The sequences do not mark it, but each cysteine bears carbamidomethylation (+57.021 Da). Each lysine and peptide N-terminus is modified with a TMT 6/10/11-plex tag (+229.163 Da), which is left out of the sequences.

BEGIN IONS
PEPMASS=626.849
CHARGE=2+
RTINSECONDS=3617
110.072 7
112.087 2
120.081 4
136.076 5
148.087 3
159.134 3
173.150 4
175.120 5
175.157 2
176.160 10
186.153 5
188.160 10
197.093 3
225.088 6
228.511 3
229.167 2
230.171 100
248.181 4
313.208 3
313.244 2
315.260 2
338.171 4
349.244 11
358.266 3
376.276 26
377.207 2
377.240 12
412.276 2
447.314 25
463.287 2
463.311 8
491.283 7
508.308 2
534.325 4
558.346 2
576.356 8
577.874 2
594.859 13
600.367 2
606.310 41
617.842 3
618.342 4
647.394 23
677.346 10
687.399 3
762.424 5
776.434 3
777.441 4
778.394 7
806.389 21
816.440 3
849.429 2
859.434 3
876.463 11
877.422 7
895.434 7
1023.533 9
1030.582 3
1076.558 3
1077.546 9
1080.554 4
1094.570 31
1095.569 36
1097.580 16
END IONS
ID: FNDAEAK 0.99
Calculated monoisotopic mass: 1251.6865 Da | Bond coverage: 6 of 6 | Species: Saccharomyces cerevisiae
Identified fragments: 230.171 (cleaved tag) | 606.310 (b3) | 376.276 (y1) | 447.314 (y2) | 647.394 (y4) | 806.389 (b5) | 377.240 (b1) | 349.244 (a1) | 876.463 (y6) | 677.346 (b4) | 576.356 (y3) | 491.283 (b2) | 778.394 (a5) | 877.422 (b6) | 762.424 (y5) | 120.081 (immonium F) | 618.342 (prec-NH3^2) | 617.842 (prec-H2O^2) | 358.266 (y1-H2O) | 859.434 (y6-NH3) | 849.429 (a6) | 463.287 (a2) | 558.346 (y3-H2O)

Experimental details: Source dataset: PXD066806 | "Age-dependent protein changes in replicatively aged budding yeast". Sampled organism(s): Saccharomyces cerevisiae. Nuclei isolated with a kit, bead-beaten in urea buffer, reduced, alkylated, methanol/chloroform precipitated, trypsin digested, C18 desalted, TMT labelled and pooled; nano C18 LC, 2 h gradient, Q Exactive HF-X, HCD MS2. Recorded for this sample: strain: BY4743 (diploid); material: isolated nuclei. The protein sample was treated with trypsin for digestion.